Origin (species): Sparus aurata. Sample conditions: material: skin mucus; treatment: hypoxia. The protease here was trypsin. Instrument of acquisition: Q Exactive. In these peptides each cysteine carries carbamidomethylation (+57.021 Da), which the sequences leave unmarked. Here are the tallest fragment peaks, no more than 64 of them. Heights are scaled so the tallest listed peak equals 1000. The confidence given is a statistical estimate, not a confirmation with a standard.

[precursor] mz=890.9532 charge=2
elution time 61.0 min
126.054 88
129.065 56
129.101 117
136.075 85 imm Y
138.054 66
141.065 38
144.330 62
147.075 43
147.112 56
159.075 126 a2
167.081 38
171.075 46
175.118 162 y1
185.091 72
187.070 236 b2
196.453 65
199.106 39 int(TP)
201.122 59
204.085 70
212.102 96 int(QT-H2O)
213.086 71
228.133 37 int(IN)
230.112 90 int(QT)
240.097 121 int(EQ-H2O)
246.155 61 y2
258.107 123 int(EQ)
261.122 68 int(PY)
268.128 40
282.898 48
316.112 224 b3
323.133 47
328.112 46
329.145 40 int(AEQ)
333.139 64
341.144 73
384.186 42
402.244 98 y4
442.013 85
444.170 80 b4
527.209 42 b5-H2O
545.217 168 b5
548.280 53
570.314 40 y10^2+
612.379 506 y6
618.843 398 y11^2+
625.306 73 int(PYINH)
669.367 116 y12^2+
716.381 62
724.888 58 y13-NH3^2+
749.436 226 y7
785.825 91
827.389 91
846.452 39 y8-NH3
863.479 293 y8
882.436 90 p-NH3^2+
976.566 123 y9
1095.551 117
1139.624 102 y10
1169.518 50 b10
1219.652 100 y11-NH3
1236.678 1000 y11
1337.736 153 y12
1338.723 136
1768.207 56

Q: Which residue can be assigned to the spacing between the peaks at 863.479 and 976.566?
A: The residue matching the gap of 113.087 is leucine or isoleucine (L/I), residue mass 113.084.

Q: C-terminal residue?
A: Residue: arginine (R).

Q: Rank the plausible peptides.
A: DAEQTPYINHPIGVAR (prob. 99%)

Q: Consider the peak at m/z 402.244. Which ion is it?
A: m/z: 402.244 | Ion: y4 | Description: the last 4 residues (GVAR), charge 1+

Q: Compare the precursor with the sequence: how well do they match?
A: Calculation gives m/z 890.9525, hence an error of +0.8 ppm.